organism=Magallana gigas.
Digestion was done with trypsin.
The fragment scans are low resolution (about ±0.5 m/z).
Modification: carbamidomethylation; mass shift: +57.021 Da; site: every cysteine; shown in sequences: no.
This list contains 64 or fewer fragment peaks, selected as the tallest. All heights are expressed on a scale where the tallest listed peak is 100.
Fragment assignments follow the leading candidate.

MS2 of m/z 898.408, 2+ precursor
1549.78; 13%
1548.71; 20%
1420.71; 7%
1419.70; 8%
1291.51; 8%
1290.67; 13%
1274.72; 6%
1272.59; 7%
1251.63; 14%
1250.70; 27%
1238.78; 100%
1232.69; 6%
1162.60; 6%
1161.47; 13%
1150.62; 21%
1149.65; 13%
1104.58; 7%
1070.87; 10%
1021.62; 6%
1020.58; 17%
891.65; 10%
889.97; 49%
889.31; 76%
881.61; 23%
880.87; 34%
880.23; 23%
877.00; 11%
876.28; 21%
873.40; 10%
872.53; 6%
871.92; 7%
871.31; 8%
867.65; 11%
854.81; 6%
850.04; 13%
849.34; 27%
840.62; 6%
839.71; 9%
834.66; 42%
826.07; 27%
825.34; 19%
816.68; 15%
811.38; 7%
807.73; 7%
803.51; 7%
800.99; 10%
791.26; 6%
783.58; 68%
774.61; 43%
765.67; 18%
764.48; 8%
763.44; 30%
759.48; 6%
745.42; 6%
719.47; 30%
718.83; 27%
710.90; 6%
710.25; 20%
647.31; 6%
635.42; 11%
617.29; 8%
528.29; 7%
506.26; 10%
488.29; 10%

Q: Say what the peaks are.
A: 488.29 (y4-18) | 506.26 (y4) | 528.29 (b5-18) | 617.29 (y5-18) | 635.42 (y5) | 647.31 (b6) | 718.83 (y12(2+)) | 745.42 (y6-18) | 763.44 (y6) | 764.48 (y6 13C) | 774.61 (y13-18(2+) or b13(2+)) | 783.58 (y13(2+)) | 889.31 (parent-18(2+)) | 891.65 (y7) | 1020.58 (y8) | 1021.62 (y8 13C) | 1149.65 (y9) | 1161.47 (b10) | 1162.60 (b10 13C) | 1232.69 (y10-18) | 1250.70 (y10) | 1251.63 (y10 13C) | 1272.59 (b11-18) | 1290.67 (b11) | 1291.51 (b11 13C) | 1548.71 (b13) | 1549.78 (b13 13C)

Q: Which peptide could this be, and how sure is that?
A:
1) TEEGETEEKKEEETK (99%)